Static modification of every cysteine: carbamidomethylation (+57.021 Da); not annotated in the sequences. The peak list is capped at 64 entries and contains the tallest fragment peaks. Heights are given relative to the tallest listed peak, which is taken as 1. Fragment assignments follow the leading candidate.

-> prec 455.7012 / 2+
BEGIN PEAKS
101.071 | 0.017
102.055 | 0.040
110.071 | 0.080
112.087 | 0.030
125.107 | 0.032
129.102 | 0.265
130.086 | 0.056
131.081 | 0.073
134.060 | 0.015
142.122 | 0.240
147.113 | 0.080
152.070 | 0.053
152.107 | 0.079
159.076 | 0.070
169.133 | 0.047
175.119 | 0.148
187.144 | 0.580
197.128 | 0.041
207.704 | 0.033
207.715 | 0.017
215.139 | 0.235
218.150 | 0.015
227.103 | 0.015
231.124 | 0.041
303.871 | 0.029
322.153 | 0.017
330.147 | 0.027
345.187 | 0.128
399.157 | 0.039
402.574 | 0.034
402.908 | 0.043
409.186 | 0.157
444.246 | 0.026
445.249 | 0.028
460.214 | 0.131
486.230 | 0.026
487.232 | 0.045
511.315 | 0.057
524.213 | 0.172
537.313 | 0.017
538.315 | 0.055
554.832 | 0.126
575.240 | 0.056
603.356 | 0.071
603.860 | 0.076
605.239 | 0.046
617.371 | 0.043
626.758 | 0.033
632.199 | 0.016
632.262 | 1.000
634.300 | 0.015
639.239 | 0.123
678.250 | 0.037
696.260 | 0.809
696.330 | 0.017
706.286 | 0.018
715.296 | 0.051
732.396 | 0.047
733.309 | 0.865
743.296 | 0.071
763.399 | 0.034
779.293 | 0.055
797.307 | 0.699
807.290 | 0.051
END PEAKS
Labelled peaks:
  112.09 imm(R-NH3)
  131.08 TG-CO internal
  159.08 TG internal
  175.12 y1
  187.14 a2
  197.13 b2-H2O
  215.14 b2
  322.15 y2
  345.19 y3-CH4SO
  399.16 y7++
  409.19 y3
  460.21 y4-CH4SO
  524.21 y4
  575.24 y5-CH4SO
  632.26 y6-CH4SO
  639.24 y5
  678.25 y6-H2O
  696.26 y6
  733.31 y7-CH4SO
  779.29 y7-H2O
  797.31 y7
Proposed peptide: ITGDDSM[+15.9949]R - 0.99
Modified residues: oxidation on M7 | Molecular formula: C34H59N11O16S | Theoretical neutral mass: 909.3862 Da | Matched intensity: 71% | Backbone bonds with an ion: 7 of 7 | Protein match: Filamin-C (FLNC, Q14315) | Position in protein: 1946-1953

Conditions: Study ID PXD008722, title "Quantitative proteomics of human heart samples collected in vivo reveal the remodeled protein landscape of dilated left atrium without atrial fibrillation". Biological source: Homo sapiens. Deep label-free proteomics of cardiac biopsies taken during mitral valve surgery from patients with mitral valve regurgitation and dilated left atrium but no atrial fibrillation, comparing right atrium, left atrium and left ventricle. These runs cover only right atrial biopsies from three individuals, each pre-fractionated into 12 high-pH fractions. Sample conditions: material: right atrium biopsy; clinical group: mitral valve regurgitation; fraction: 2. The enzyme used for digestion was trypsin. Fragmentation by HCD; spectra measured on Q Exactive.